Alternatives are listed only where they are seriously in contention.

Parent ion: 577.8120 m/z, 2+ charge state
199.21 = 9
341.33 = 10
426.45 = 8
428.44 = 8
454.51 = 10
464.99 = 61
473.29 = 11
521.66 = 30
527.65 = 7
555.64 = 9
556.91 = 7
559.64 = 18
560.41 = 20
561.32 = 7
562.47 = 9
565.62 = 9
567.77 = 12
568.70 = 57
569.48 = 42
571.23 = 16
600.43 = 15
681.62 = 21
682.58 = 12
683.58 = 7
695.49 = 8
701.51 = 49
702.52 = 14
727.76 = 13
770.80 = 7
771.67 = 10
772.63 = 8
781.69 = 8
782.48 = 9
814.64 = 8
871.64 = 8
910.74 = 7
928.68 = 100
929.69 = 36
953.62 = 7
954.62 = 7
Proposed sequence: IIGGITGDGSHK (confident, 99%)
Modified residues: none
Chemical formula: C49H83N15O17
Calculated mass: 1153.6091 Da
Precursor mass error: +0.3 ppm
Intensity explained: 64%
Residues whose order the peaks leave open: G7-D8, G9-K12
Peak annotations: y10 = 928.68, y10 2+ = 464.99, precursor-H2O 2+ = 568.70, y7 = 701.51, y10 isotope = 929.69, y11 2+ = 521.66, y6 = 600.43, y7 isotope = 702.52, b8 = 727.76, b5 = 454.51, b4 = 341.33, b6 = 555.64, a2 = 199.21, y8 = 814.64, y4 = 428.44, y9 or b10 = 871.64, a5 = 426.45, a6 = 527.65, y10-H2O = 910.74

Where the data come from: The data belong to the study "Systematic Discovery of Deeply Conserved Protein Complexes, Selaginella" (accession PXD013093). The biological material was derived from Selaginella moellendorffii. Sample details: run type: fraction series; material: green tissue; extract: native protein extract, size exclusion chromatography; fraction: SEC fraction 20. Protease: trypsin. The data come from Orbitrap Fusion Lumos. MS2 resolution: low (0.5 m/z tolerance).